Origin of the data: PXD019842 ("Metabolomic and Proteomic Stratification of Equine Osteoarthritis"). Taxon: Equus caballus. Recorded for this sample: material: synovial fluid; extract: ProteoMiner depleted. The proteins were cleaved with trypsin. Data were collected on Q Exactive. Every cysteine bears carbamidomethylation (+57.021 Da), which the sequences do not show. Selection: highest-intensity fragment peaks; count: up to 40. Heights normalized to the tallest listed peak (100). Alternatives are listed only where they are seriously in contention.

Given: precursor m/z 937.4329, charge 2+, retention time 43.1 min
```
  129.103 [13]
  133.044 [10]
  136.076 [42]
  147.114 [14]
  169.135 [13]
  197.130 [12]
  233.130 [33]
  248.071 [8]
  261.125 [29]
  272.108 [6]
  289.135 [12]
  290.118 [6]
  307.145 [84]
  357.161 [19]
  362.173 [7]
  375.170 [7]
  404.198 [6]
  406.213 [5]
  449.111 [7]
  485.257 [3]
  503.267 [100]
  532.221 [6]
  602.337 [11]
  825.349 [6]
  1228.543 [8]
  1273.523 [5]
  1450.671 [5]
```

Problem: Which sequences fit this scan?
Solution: YPYTGQDCSTVVPVCK (confidence 99%)

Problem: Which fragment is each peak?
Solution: 503.267 = y4, 307.145 = y2, 136.076 = imm(Y), 233.130 = a2, 261.125 = b2, 357.161 = internal-PVC, 147.114 = y1, 129.103 = y1-H2O, 169.135 = internal-VP-CO, 197.130 = internal-VP, 289.135 = y2-H2O, 602.337 = y5, 133.044 = imm(C(cam)), 248.071 = internal-CS, 362.173 = internal-PYT, 290.118 = y2-NH3, 825.349 = b7, 406.213 = y3, 1450.671 = y13, 485.257 = y4-H2O

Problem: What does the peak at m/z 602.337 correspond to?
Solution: m/z 602.337 represents y5, namely the last 5 residues (VPVCK), charge 1+.